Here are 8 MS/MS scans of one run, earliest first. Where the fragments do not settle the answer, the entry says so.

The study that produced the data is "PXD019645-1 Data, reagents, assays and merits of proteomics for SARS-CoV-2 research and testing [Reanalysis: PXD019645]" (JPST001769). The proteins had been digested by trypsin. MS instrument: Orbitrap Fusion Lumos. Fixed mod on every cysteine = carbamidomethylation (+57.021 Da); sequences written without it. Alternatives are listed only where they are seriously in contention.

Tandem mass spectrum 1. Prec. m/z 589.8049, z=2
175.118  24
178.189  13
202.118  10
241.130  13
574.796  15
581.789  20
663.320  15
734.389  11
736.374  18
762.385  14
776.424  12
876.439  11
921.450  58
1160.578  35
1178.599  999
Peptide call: no peptide assigned

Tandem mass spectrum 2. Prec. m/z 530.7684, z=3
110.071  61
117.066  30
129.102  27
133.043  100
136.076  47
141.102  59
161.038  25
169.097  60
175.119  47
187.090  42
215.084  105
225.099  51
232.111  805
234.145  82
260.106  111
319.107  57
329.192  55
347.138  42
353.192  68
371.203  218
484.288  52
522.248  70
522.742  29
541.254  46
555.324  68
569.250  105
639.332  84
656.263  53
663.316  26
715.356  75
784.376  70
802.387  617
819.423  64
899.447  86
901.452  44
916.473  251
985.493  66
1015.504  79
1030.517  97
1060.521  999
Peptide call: not identified

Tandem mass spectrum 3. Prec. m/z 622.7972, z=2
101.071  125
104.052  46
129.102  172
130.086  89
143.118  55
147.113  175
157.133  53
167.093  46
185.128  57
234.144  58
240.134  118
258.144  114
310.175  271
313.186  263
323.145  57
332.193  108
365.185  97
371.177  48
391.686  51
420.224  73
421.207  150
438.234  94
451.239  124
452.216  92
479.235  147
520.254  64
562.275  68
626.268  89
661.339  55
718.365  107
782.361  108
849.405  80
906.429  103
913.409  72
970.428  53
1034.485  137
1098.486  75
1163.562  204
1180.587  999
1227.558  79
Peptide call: KEETNSSHGAGK
Assignment confidence: likely
Peak annotations:
101.071  125 <?>
104.052  46 <?>
129.102  172 <y1-H2O+>
130.086  89 <y1-NH3+>
143.118  55 <?>
147.113  175 <y1+>
157.133  53 <?>
167.093  46 <?>
185.128  57 <?>
234.144  58 <?>
240.134  118 <b2-H2O+>
258.144  114 <b2+>
310.175  271 <?>
313.186  263 <?>
323.145  57 <?>
332.193  108 <y4+>
365.185  97 <?>
371.177  48 <?>
391.686  51 <?>
420.224  73 <?>
421.207  150 <?>
438.234  94 <?>
451.239  124 <?>
452.216  92 <?>
479.235  147 <?>
520.254  64 <?>
562.275  68 <?>
626.268  89 <?>
661.339  55 <?>
718.365  107 <?>
782.361  108 <?>
849.405  80 <?>
906.429  103 <?>
913.409  72 <b8+>
970.428  53 <b9+>
1034.485  137 <?>
1098.486  75 <b11+>
1163.562  204 <?>
1180.587  999 <?>
1227.558  79 <?>

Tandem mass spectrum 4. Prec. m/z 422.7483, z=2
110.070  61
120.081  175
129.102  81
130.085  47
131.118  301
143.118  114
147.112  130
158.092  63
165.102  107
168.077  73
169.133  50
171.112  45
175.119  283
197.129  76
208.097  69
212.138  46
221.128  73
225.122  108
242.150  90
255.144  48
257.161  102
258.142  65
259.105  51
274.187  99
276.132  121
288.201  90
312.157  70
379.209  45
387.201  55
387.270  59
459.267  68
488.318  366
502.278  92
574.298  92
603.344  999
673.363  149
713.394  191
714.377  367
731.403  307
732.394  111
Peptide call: LQDTLVR
Assignment confidence: near certain
Modifications: none | Explained intensity: 55% | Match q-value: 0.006 | Residues whose order the peaks leave open: none
Peak annotations:
110.070  61 <?>
120.081  175 <?>
129.102  81 <?>
130.085  47 <?>
131.118  301 <?>
143.118  114 <?>
147.112  130 <?>
158.092  63 <y1-NH3+>
165.102  107 <?>
168.077  73 <?>
169.133  50 <?>
171.112  45 <?>
175.119  283 <y1+>
197.129  76 <?>
208.097  69 <?>
212.138  46 <?>
221.128  73 <?>
225.122  108 <b2-NH3+>
242.150  90 <b2+>
255.144  48 <?>
257.161  102 <y2-NH3+>
258.142  65 <?>
259.105  51 <?>
274.187  99 <y2+>
276.132  121 <?>
288.201  90 <?>
312.157  70 <?>
379.209  45 <?>
387.201  55 <?>
387.270  59 <y3+>
459.267  68 <?>
488.318  366 <y4+>
502.278  92 <?>
574.298  92 <?>
603.344  999 <y5+>
673.363  149 <?>
713.394  191 <y6-H2O+>
714.377  367 <y6-NH3+>
731.403  307 <y6+>
732.394  111 <?>

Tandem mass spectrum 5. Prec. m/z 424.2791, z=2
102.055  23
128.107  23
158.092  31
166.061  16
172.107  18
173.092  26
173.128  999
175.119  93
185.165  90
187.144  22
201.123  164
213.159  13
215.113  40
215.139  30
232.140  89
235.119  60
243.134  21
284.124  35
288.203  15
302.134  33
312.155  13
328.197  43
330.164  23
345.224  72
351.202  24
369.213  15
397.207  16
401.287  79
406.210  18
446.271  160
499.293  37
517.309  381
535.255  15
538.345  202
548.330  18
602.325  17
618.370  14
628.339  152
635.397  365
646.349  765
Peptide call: IVPHLLR
Assignment confidence: very likely
Modifications: none | Explained intensity: 21% | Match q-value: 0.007 | Residues whose order the peaks leave open: I1-V2
Peak annotations:
102.055  23 <?>
128.107  23 <?>
158.092  31 <y1-NH3+>
166.061  16 <?>
172.107  18 <?>
173.092  26 <?>
173.128  999 <?>
175.119  93 <y1+>
185.165  90 <a2+>
187.144  22 <?>
201.123  164 <?>
213.159  13 <b2+>
215.113  40 <?>
215.139  30 <?>
232.140  89 <?>
235.119  60 <?>
243.134  21 <?>
284.124  35 <?>
288.203  15 <y2+>
302.134  33 <?>
312.155  13 <?>
328.197  43 <?>
330.164  23 <?>
345.224  72 <?>
351.202  24 <?>
369.213  15 <?>
397.207  16 <?>
401.287  79 <y3+>
406.210  18 <?>
446.271  160 <?>
499.293  37 <?>
517.309  381 <?>
535.255  15 <?>
538.345  202 <y4+>
548.330  18 <?>
602.325  17 <?>
618.370  14 <y5-NH3+>
628.339  152 <?>
635.397  365 <y5+>
646.349  765 <?>

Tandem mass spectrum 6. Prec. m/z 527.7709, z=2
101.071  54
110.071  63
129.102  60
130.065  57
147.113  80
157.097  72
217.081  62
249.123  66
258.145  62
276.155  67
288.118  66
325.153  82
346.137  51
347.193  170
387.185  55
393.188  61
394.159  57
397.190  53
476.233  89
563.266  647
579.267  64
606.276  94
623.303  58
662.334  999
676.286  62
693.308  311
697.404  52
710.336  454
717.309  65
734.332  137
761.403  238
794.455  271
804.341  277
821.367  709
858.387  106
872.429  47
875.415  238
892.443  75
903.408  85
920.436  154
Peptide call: no confident match
Seems to contain ions of: SPAHWNQVVSEAEK, charge 3, m/z 527.93; its peaks: y1+ 147.113, y2+ 276.155, y3+ 347.193, b4+ 393.188, y4+ 476.233, y5+ 563.266, b5+ 579.267, y6+ 662.334, b6+ 693.308, y7+ 761.403, b7+ 821.367, b8+ 920.436

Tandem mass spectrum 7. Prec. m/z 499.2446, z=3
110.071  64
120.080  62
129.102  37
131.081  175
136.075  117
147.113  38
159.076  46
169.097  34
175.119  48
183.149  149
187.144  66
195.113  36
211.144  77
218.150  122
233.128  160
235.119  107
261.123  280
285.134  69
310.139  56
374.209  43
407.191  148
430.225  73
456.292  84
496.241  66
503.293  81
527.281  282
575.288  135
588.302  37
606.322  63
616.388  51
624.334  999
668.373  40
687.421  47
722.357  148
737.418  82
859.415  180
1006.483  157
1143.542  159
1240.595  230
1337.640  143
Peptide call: not identified

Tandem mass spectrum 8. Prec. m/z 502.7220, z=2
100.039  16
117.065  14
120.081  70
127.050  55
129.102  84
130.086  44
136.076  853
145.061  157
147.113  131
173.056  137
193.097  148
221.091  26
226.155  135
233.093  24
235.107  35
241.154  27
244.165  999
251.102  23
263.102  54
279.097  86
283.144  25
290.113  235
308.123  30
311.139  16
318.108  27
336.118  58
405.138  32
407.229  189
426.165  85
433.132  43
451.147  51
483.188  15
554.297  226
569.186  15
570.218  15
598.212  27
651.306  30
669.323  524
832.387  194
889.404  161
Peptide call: unknown